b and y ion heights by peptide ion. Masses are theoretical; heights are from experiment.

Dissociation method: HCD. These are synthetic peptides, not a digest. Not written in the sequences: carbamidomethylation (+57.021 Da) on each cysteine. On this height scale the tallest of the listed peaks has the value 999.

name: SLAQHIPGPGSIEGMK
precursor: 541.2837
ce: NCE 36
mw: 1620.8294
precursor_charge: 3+
peaks:
  - [147.1128, 209, "y1"]
  - [201.1234, 457, "b2"]
  - [278.1533, 27, "y2"]
  - [335.1747, 184, "y3"]
  - [400.2191, 29, "b4"]
  - [409.7075, 195, "y8++"]
  - [451.2481, 27, "b9++"]
  - [464.2173, 193, "y4"]
  - [486.7446, 71, "y10++"]
  - [537.2780, 295, "b5"]
  - [577.3014, 106, "y5"]
  - [650.3621, 217, "b6"]
  - [664.3334, 118, "y6"]
  - [721.3549, 313, "y7"]
  - [804.4363, 75, "b8"]
  - [818.4077, 260, "y8"]
  - [875.4291, 279, "y9"]
  - [972.4819, 999, "y10"]
  - [1085.5659, 79, "y11"]

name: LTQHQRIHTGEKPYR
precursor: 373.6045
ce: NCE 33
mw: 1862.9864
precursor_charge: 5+
peaks:
  - [175.1190, 263, "y1"]
  - [215.1390, 16, "b2"]
  - [218.1212, 261, "y3++"]
  - [282.1686, 22, "y4++"]
  - [284.1521, 4, "y7+++"]
  - [338.1823, 303, "y2"]
  - [375.2007, 48, "y6++"]
  - [382.7117, 13, "b6++"]
  - [419.5668, 13, "y10+++"]
  - [425.7245, 74, "y7++"]
  - [435.2350, 999, "y3"]
  - [462.2530, 58, "y11+++"]
  - [494.2540, 22, "y8++"]
  - [507.7832, 6, "b8++"]
  - [507.9393, 201, "y12+++"]
  - [550.6255, 7, "y13+++"]
  - [550.7960, 12, "y9++"]
  - [563.3300, 111, "y4"]
  - [628.8466, 19, "y10++"]
  - [651.3391, 33, "b11++"]
  - [692.3726, 31, "y5"]
  - [692.8759, 93, "y11++"]
  - [749.3940, 88, "y6"]
  - [761.4053, 7, "y12++"]
  - [764.4162, 22, "b6"]
  - [850.4418, 58, "y7"]
  - [987.5007, 7, "y8"]

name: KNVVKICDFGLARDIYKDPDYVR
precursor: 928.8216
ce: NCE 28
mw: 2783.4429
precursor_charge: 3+
peaks:
  - [175.1190, 204, "y1"]
  - [243.1452, 68, "b2"]
  - [342.2136, 161, "b3"]
  - [437.2507, 234, "y3"]
  - [441.2820, 180, "b4"]
  - [569.3770, 90, "b5"]
  - [649.3304, 999, "y5"]
  - [914.4730, 451, "y15++"]
  - [957.5186, 101, "b8"]
  - [1052.0018, 169, "y17++"]
  - [1068.5671, 566, "b18++"]
  - [1108.5438, 375, "y18++"]
  - [1172.5913, 412, "y19++"]
  - [1174.6071, 121, "b20++"]
  - [1222.1256, 166, "y20++"]

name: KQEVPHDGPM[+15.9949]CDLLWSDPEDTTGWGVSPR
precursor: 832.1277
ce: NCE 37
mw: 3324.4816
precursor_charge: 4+
peaks:
  - [175.1190, 207, "y1"]
  - [257.1608, 100, "b2"]
  - [272.1717, 402, "y2"]
  - [359.2037, 619, "y3"]
  - [386.2034, 79, "b3"]
  - [417.7089, 22, "b7++"]
  - [458.2722, 185, "y4"]
  - [480.7485, 21, "y9++"]
  - [485.2718, 336, "b4"]
  - [515.2936, 999, "y5"]
  - [568.2637, 65, "b10++"]
  - [582.3246, 24, "b5"]
  - [648.2790, 25, "b11++"]
  - [651.3097, 117, "y12++"]
  - [701.3729, 411, "y6"]
  - [705.7925, 358, "b12++"]
  - [719.3835, 84, "b6"]
  - [758.3944, 914, "y7"]
  - [762.3345, 255, "b13++"]
  - [818.8765, 363, "b14++"]
  - [834.4105, 146, "b7"]
  - [859.4421, 494, "y8"]
  - [891.4319, 45, "b8"]
  - [911.9162, 56, "b15++"]
  - [960.4897, 341, "y9"]
  - [1012.9457, 51, "b17++"]
  - [1075.5167, 342, "y10"]
  - [1135.5200, 35, "b10"]
  - [1204.5593, 148, "y11"]
  - [1301.6121, 272, "y12"]
  - [1503.6710, 28, "y14"]
  - [1523.6617, 22, "b13"]

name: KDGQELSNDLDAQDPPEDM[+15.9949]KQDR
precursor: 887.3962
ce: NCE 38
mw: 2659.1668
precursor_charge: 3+
peaks:
  - [175.1190, 528, "y1"]
  - [244.1292, 124, "b2"]
  - [290.1459, 99, "y2"]
  - [301.1506, 37, "b3"]
  - [347.1711, 33, "y5++"]
  - [404.6845, 21, "y6++"]
  - [418.2045, 142, "y3"]
  - [429.2092, 100, "b4"]
  - [469.2058, 42, "y7++"]
  - [494.2225, 79, "b9++"]
  - [517.7322, 582, "y8++"]
  - [546.2994, 127, "y4"]
  - [558.2518, 260, "b5"]
  - [566.2586, 999, "y9++"]
  - [608.2780, 38, "b11++"]
  - [671.3359, 360, "b6"]
  - [693.3348, 186, "y5"]
  - [758.3679, 150, "b7"]
  - [808.3618, 127, "y6"]
  - [872.4108, 107, "b8"]
  - [937.4044, 125, "y7"]
  - [987.4378, 557, "b9"]
  - [1034.4572, 337, "y8"]
  - [1100.5219, 84, "b10"]
  - [1116.4897, 48, "y19++"]
  - [1131.5099, 493, "y9"]
  - [1215.5488, 198, "b11"]
  - [1286.5859, 62, "b12"]
  - [1529.6714, 117, "b14"]

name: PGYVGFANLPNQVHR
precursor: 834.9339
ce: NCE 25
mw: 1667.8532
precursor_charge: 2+
peaks:
  - [155.0815, 117, "b2"]
  - [175.1190, 318, "y1"]
  - [312.1779, 292, "y2"]
  - [318.1448, 358, "b3"]
  - [411.2463, 82, "y3"]
  - [417.2133, 308, "b4"]
  - [621.3031, 255, "b6"]
  - [676.3651, 182, "y12++"]
  - [692.3402, 137, "b7"]
  - [750.4006, 999, "y6"]
  - [757.8968, 148, "y13++"]
  - [806.3832, 223, "b8"]
  - [863.4846, 141, "y7"]
  - [919.4672, 349, "b9"]
  - [977.5275, 263, "y8"]
  - [1048.5647, 412, "y9"]
  - [1130.5629, 300, "b11"]
  - [1252.6545, 472, "y11"]

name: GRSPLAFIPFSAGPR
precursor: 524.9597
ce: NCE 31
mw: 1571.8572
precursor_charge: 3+
peaks:
  - [165.1002, 2, "y3++"]
  - [175.1190, 10, "y1"]
  - [214.1299, 2, "b2"]
  - [272.1717, 2, "y2"]
  - [291.6715, 14, "b6++"]
  - [301.1619, 8, "b3"]
  - [329.1932, 28, "y3"]
  - [365.2057, 65, "b7++"]
  - [366.1954, 302, "y7++"]
  - [400.2303, 32, "y4"]
  - [421.7478, 18, "b8++"]
  - [422.7374, 12, "y8++"]
  - [487.2623, 188, "y5"]
  - [511.2987, 22, "b5"]
  - [582.3358, 183, "b6"]
  - [634.3307, 145, "y6"]
  - [729.4042, 613, "b7"]
  - [731.3835, 999, "y7"]
  - [842.4883, 202, "b8"]
  - [844.4676, 23, "y8"]
  - [991.5359, 5, "y9"]